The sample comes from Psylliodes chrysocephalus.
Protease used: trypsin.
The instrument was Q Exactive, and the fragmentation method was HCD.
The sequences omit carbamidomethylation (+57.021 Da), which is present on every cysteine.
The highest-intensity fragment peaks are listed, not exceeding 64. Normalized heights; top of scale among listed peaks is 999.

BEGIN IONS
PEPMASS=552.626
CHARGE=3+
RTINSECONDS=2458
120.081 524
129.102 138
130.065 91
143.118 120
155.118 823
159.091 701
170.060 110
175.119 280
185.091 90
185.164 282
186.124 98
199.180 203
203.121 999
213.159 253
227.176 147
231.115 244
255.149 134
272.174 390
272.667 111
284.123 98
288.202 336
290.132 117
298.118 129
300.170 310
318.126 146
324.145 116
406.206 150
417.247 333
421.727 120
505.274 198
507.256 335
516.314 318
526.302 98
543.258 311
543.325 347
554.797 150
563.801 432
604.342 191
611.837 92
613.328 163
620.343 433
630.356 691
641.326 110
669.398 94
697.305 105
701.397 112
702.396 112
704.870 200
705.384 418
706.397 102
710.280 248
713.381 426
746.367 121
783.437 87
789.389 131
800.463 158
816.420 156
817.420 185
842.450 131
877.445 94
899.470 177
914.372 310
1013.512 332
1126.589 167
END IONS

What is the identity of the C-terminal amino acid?
It is arginine (R).

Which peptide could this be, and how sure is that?
VMWLINGHTVVSGSR (almost certain)

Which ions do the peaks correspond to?
159.09 is immonium W; 175.12 is y1; 199.18 is int LI-CO; 203.12 is a2; 227.18 is int LI; 231.12 is b2; 272.17 is int WL-CO; 290.13 is int MW-CO; 300.17 is int WL; 318.13 is int MW; 406.21 is y4; 421.73 is y8^2; 505.27 is y5; 507.26 is y10^2; 554.80 is y11-H2O^2; 563.80 is y11^2; 604.34 is y6; 611.84 is y12-NH3^2; 620.34 is y12^2; 704.87 is y13-NH3^2; 705.38 is y7; 713.38 is y13^2; 842.45 is y8; 899.47 is y9; 1013.51 is y10; 1126.59 is y11

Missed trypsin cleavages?
Missed cleavages: none.

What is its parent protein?
Titin (PSYICH_LOCUS13344, A0A9P0D1M7), residues 4103 to 4117.